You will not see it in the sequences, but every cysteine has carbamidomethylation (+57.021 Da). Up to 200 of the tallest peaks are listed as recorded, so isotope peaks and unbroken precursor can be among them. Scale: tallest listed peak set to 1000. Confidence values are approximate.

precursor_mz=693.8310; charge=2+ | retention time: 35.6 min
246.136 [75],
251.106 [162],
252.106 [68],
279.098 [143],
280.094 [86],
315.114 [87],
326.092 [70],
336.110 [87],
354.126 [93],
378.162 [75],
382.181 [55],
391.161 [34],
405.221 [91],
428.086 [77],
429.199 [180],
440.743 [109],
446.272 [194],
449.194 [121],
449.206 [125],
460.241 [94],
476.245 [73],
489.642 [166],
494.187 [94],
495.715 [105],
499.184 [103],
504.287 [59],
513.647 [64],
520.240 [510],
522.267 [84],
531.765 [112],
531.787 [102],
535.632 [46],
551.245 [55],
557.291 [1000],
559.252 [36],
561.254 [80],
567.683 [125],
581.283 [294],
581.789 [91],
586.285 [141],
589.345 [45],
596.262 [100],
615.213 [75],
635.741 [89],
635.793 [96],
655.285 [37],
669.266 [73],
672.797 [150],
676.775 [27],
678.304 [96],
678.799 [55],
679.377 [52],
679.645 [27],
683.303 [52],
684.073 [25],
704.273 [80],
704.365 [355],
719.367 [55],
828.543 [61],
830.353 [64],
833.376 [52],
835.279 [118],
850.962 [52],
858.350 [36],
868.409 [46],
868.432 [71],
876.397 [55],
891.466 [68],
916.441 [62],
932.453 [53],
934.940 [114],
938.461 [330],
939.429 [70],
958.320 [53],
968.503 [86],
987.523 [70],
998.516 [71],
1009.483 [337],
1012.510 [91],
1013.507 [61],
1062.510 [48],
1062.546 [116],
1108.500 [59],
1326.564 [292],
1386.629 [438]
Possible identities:
1. DYVAAYFPPESK [0.99]
Modified residues: none; Formula: C66H91N13O20; Calculated monoisotopic mass: 1385.6503 Da; Precursor error: -2.1 ppm; Intensity explained: 32%; Protein match: Zinc metalloprotease (CCNA_03619, A0A0H3CCN8); Protein positions: 393-404; Neutral mass: 1385.647 Da; Residues whose order the peaks leave open: D1-Y2, P9-K12
Annotated peaks:
- y5, 557.29
- b5, 520.24
- y6, 704.37
- y9, 1009.48
- y8, 938.46
- a2, 251.11
- b2, 279.10
- b4, 449.21
- y4, 460.24
- b3, 378.16
- b6, 683.30

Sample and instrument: Sample: Caulobacter vibrioides NA1000. Conditions of this sample: strain: NA1000; medium: PYE. Proteins were digested with trypsin. Run on timsTOF Pro.